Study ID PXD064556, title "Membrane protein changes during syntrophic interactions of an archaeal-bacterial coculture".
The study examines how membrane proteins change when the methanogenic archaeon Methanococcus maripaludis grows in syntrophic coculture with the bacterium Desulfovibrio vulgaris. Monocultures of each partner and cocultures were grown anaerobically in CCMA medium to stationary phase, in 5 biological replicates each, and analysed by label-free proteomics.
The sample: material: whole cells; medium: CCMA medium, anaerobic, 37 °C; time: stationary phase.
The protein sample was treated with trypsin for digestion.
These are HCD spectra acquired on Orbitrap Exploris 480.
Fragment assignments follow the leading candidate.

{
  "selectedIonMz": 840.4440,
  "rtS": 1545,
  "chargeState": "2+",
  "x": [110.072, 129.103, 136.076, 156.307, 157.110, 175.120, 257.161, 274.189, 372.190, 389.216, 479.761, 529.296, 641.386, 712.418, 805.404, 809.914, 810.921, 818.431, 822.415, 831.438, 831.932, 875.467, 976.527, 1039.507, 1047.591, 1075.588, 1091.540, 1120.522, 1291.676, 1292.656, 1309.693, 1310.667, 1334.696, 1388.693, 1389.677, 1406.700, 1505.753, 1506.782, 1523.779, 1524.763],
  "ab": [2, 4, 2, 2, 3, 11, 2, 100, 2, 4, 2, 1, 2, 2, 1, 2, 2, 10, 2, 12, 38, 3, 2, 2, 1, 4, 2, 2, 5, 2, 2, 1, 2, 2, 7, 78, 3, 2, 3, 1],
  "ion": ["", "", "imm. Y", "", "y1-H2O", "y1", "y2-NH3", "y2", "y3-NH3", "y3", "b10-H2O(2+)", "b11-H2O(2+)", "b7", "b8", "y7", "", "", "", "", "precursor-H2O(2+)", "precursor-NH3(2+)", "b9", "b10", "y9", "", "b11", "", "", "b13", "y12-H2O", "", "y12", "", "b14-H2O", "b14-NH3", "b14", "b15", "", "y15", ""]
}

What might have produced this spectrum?
RGGVGTIAYTVSEDVR
Match probability: 99%

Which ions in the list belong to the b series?
b7, b8, b9, b10, b11, b13, b14 and b15.